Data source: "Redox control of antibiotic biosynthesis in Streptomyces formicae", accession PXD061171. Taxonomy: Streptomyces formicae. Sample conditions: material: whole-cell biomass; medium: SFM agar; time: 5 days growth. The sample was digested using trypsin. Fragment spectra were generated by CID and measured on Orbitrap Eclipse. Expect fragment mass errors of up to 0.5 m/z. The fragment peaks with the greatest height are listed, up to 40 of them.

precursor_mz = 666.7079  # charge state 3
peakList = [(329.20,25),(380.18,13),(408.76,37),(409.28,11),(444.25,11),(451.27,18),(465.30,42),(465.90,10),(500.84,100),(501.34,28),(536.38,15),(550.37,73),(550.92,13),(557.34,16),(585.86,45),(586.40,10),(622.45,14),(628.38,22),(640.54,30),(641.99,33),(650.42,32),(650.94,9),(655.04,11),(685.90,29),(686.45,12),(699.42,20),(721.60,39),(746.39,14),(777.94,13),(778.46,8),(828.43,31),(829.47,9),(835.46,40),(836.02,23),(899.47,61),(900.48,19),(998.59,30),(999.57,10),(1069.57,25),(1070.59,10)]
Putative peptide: [TMTpro]-FIGHGLAVAEAALDGPR [0.99]
Modified residues: a TMTpro tag on the N-terminus
Formula: C84[13C]7H145N23[15N]2O25
Monoisotopic mass: 1997.1019 Da
Matched intensity: 76%
Bonds covered: 12 of 16
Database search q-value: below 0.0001
Protein: Thymidylate kinase (KY5_5111, A0A291QEJ7)
Protein's organism: Streptomyces formicae
Observed mass: 1997.102 Da
Order not fixed by the main ion series: F1-G3, G15-R17
Peak labels: y3 (329.20) | b4 2+ (380.18) | b5 2+ (408.76) | y4 (444.25) | b6 2+ (465.30) | b7 2+ (500.84) | b8 2+ (550.37) | y5 (557.34) | b9 2+ (585.86) | b3 (622.45) | y6 (628.38) | b10 2+ (650.42) | b11 2+ (685.90) | y7 (699.42) | b12 2+ (721.60) | b13 2+ (777.94) | y8 (828.43) | y8 iso1 (829.47) | b14 2+ (835.46) | y9 (899.47) | y9 iso1 (900.48) | y10 (998.59) | y10 iso1 (999.57) | y11 (1069.57) | y11 iso1 (1070.59)